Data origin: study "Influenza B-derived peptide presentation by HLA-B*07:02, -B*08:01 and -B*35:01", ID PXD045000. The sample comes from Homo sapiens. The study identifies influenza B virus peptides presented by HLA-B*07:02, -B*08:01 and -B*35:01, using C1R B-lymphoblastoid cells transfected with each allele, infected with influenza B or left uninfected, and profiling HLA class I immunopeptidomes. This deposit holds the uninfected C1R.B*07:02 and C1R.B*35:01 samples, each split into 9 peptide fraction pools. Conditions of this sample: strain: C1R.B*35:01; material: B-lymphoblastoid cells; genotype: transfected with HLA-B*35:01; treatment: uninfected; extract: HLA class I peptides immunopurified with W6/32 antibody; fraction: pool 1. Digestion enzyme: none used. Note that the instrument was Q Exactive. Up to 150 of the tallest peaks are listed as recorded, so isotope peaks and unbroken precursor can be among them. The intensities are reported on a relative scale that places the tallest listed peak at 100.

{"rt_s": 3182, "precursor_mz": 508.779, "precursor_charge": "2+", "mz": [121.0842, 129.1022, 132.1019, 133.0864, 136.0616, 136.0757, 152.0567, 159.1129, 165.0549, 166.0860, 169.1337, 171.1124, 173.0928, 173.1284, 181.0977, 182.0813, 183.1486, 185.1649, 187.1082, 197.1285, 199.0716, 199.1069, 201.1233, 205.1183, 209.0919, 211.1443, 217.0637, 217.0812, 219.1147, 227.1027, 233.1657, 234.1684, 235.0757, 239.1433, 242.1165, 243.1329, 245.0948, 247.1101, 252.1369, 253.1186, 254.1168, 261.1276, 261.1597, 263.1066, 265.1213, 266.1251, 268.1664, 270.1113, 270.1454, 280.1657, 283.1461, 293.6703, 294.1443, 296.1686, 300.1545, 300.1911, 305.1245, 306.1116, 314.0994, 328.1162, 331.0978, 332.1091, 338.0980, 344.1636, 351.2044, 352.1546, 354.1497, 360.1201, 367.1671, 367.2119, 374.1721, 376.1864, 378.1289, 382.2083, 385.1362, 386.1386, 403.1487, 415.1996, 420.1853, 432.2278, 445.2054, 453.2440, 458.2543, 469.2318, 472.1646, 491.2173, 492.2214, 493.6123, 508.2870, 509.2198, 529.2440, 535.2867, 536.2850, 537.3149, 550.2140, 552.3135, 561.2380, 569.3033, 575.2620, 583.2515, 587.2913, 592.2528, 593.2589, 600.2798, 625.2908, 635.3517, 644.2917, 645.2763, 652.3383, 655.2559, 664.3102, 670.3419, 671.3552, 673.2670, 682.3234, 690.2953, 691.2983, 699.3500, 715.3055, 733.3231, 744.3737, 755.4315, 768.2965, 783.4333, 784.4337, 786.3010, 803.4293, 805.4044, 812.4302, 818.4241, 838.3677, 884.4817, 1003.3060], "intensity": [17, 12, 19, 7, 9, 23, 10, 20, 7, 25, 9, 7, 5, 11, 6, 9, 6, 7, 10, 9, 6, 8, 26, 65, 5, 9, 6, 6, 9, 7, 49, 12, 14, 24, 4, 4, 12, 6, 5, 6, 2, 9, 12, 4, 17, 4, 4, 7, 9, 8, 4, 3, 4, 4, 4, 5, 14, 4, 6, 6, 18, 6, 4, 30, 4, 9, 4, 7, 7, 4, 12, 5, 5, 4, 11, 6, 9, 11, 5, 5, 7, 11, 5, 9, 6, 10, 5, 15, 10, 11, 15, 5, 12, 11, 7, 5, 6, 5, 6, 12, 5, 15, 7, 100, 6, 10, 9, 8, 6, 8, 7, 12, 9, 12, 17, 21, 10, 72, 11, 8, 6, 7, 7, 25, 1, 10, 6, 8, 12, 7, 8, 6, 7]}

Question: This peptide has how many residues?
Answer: Peptide length = 10 residues.

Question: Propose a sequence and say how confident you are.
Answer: M[Oxidation]PVANAVISV (prob. 0.98)

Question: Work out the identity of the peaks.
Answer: 181.0977 [b2-CH4SO] | 187.1082 [y2-H2O] | 205.1183 [y2] | 245.0948 [b2] | 268.1664 [int(PVA)] | 280.1657 [b3-CH4SO] | 300.1911 [y3-H2O] | 344.1636 [b3] | 351.2044 [b4-CH4SO] | 382.2083 [int(PVAN)] | 415.1996 [b4] | 453.2440 [int(PVANA)] | 529.2440 [b5] | 536.2850 [b6-CH4SO] | 552.3135 [int(PVANAV)] | 583.2515 [b6-NH3] | 600.2798 [b6] | 635.3517 [b7-CH4SO] | 671.3552 [a7] | 682.3234 [b7-NH3] | 699.3500 [b7] | 755.4315 [y8-NH3] | 784.4337 [a8] | 812.4302 [b8]

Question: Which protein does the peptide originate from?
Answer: Heat shock 70 kDa protein 13 (HSPA13, P48723), residues 165 to 174.

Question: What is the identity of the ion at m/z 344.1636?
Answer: m/z 344.1636 is b3: the first 3 residues (MPV), charge 1+.

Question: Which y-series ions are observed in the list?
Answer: y2.

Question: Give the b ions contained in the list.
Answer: b2, b3, b4, b5, b6, b7 and b8.